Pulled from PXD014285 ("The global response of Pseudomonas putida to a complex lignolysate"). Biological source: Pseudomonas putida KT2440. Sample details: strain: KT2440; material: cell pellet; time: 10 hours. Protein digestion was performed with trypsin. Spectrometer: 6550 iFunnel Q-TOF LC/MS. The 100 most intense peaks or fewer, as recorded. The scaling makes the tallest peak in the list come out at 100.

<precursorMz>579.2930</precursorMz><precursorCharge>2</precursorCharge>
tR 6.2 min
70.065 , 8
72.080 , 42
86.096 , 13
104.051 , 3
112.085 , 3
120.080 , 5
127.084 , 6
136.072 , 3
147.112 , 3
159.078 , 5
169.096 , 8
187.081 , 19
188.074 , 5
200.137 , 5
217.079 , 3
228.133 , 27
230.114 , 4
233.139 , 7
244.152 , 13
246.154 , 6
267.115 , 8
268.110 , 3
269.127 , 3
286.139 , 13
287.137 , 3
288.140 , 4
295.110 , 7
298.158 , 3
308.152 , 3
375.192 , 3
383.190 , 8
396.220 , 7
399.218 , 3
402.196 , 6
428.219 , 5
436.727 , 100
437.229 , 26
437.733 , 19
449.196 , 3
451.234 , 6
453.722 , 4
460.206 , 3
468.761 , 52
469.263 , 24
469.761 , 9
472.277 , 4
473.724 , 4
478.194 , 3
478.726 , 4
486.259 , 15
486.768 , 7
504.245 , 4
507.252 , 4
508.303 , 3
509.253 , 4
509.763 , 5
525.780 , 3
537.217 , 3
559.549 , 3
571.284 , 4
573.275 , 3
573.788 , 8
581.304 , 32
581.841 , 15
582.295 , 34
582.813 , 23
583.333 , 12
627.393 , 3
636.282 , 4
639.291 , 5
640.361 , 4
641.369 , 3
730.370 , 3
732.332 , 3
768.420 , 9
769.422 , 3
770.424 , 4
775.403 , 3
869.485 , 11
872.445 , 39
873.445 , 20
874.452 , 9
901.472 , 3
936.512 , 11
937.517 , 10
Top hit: GEVPGTLEEAR
Certainty: good
Modifications: none
Elemental formula: C48H80N14O19
Precursor mass error: -0.8 ppm
Intensity explained: 39%
Bond coverage: 6 of 10
Source protein: Agglutination protein (tolC, Q88EE6)
Protein's organism: Pseudomonas putida
Order not shown by the fragments: G1-E2, G5-L7, A10-R11
Peak identities: imm P = 70.065, imm V = 72.080, imm L/I = 86.096, a2 = 159.078, y2 = 246.154, b3 = 286.139, y3 = 375.192, b4 = 383.190, y8-NH3²⁺ = 428.219, y8²⁺ = 436.727, y8²⁺ M+1 = 437.229, y8²⁺ M+2 = 437.733, y9²⁺ = 486.259, y4 = 504.245, y7 = 775.403, y8 = 872.445, y8 M+1 = 873.445, y8 M+2 = 874.452